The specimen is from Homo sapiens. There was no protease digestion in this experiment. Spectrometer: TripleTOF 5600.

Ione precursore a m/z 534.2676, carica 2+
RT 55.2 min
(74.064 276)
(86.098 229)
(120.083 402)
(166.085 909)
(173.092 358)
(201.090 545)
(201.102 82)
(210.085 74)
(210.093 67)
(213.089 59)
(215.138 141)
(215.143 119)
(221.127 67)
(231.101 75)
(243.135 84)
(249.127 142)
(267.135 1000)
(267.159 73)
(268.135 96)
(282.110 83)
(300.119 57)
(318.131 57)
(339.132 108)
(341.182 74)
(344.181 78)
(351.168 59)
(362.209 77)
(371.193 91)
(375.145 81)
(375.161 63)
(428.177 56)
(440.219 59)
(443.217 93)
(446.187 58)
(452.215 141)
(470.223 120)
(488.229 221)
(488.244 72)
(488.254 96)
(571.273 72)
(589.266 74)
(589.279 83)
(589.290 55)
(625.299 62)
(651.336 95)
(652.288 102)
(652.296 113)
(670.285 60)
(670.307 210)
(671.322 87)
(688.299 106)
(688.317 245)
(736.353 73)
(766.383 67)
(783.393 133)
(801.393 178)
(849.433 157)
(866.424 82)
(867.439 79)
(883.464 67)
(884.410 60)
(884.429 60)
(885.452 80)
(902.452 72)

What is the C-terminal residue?
Phenylalanine, written F.

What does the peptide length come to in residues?
Length: 10 residues.

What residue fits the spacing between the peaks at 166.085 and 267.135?
Observed 101.050, residue mass 101.048, matched to threonine (T).

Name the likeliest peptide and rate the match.
AEIGSTEITF - 0.99

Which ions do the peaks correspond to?
86.098 [imm. L/I], 120.083 [imm. F], 166.085 [y(1)], 173.092 [a(2)], 201.090 [b(2)], 215.138 [internal IT], 243.135 [internal EI], 249.127 [y(2)-18], 267.135 [y(2)], 300.119 [internal STE-18], 318.131 [internal STE], 344.181 [internal TEI], 362.209 [y(3)-18], 371.193 [b(4)], 440.219 [b(5)-18], 670.307 [b(7)-18], 688.317 [b(7)], 736.353 [y(7)-18], 783.393 [b(8)-18], 801.393 [b(8)], 849.433 [y(8)-18], 867.439 [y(8)], 884.429 [b(9)-18], 902.452 [b(9)]

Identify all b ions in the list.
b2, b4, b7, b8 and b9.